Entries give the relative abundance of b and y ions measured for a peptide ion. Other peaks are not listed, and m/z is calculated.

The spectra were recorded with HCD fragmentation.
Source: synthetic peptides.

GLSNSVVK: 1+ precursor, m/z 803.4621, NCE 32
147.113  41 (y1+)
171.113  37 (b2+)
246.181  95 (y2+)
258.145  26 (b3+)
345.250  64 (y3+)
372.188  21 (b4+)
432.282  59 (y4+)
459.220  100 (b5+)
546.325  36 (y5+)
558.288  86 (b6+)
633.357  61 (y6+)
657.357  23 (b7+)

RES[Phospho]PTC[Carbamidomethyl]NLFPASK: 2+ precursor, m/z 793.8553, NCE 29
147.113  8 (y1+)
234.145  17 (y2+)
286.151  11 (b2+)
402.235  100 (y4+)
453.149  9 (b3+)
519.707  4 (b8++)
549.303  11 (y5+)
593.242  4 (b9++)
925.323  8 (b7+)
1038.407  14 (b8+)
1134.561  35 (y10+)
1185.476  63 (b9+)
1353.566  8 (b11+)
1440.598  3 (b12+)

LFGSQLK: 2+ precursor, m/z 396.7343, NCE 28
147.113  3 (y1+)
260.197  9 (y2+)
261.160  8 (b2+)
340.192  4 (y6++)
388.255  2 (y3+)
475.287  5 (y4+)
532.309  100 (y5+)
679.377  66 (y6+)

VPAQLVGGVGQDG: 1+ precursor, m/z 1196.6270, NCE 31
197.128  5 (b2+)
268.166  4 (b3+)
376.146  5 (y4+)
396.224  28 (b4+)
475.215  3 (y5+)
509.308  100 (b5+)
589.258  13 (y7+)
608.377  31 (b6+)
665.398  11 (b7+)
688.326  12 (y8+)
722.420  35 (b8+)
801.410  4 (y9+)
821.488  20 (b9+)
878.509  4 (b10+)
929.469  3 (y10+)
1097.559  6 (y12+)

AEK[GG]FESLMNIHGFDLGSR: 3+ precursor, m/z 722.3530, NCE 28
175.119  3 (y1+)
201.087  9 (b2+)
319.172  4 (y3+)
432.257  20 (y4+)
443.225  45 (b3+)
444.720  21 (y8++)
501.262  5 (y9++)
547.283  6 (y5+)
558.283  9 (y10++)
582.771  1 (b9++)
590.293  11 (b4+)
623.803  16 (y11++)
680.346  11 (y12++)
694.352  9 (y6+)
707.843  3 (b11++)
719.336  6 (b5+)
723.862  39 (y13++)
736.354  1 (b12++)
751.373  41 (y7+)
788.383  55 (y14++)
806.368  2 (b6+)
861.917  100 (y15++)
867.401  4 (b14++)
888.432  37 (y8+)
919.452  4 (b7+)
982.986  25 (y16++)
1001.516  6 (y9+)
1050.492  2 (b8+)
1115.559  9 (y10+)
1164.535  3 (b9+)
1246.600  4 (y11+)
1277.620  2 (b10+)
1446.716  1 (y13+)

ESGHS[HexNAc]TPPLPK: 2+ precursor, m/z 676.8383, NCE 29
147.113  4 (y1+)
244.166  100 (y2+)
357.250  2 (y3+)
411.162  14 (b4+)
454.302  3 (y4+)
540.290  2 (y8++)
551.355  64 (y5+)
568.801  2 (y9++)
612.317  2 (y10++)
652.403  16 (y6+)
802.321  2 (b6+)
942.514  4 (y7+)
1109.511  4 (b9+)

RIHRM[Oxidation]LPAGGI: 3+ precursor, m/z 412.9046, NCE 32
132.102  92 (y1+)
189.123  45 (y2+)
246.145  6 (y3+)
282.180  13 (b4++)
355.698  21 (b5++)
407.251  5 (b3+)
412.240  69 (b6++)
460.766  5 (b7++)
496.285  29 (b8++)
524.795  73 (b9++)
553.306  100 (b10++)

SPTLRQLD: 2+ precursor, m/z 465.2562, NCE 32
134.045  9 (y1+)
185.092  21 (b2+)
247.129  5 (y2+)
286.140  5 (b3+)
342.195  7 (b6++)
398.737  1 (b7++)
421.740  37 (y7++)
531.289  22 (y4+)
555.325  8 (b5+)
644.373  43 (y5+)
683.383  13 (b6+)
745.420  100 (y6+)
796.468  2 (b7+)
842.473  10 (y7+)